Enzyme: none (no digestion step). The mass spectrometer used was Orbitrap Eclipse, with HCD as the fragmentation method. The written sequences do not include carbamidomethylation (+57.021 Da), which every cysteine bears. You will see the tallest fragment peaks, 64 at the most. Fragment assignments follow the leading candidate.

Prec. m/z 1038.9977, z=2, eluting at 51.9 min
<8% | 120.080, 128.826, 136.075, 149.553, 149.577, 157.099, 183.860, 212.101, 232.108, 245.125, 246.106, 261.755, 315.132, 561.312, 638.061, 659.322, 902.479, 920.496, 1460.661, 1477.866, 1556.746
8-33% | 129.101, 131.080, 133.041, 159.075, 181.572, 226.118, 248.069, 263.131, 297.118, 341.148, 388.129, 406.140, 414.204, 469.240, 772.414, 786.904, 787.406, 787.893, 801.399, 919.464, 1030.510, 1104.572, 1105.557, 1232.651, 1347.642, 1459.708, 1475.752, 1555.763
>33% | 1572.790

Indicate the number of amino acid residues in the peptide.
Number of residues: 19.

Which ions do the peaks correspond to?
y4 at 561.312; y6 +PN at 772.414; y7 +F at 919.464; y9 +GQ at 1104.572; y10 +K at 1232.651; y13 +GAD at 1475.752; y14 +P at 1572.790; y14^2 at 786.904; b2 +SA at 159.075; b3 +S at 246.106; b4 +C at 406.140; y8-17 at 1030.510; y14-17 at 1555.763; b4-18 at 388.129; a2 at 131.080; internal PN at 212.101; internal PGA at 226.118; internal SC at 248.069; internal PGADK at 469.240; imm F at 120.080; imm C(cam) at 133.041; y14^2 M+1 at 787.406

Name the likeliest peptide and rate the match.
SASCVPGADKGQFPNLCRL
Certainty: secure, 99%
Next best: none

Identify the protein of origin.
Lactotransferrin (LTF, P02788), residues 173 to 191.

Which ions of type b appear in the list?
b2, b3 and b4.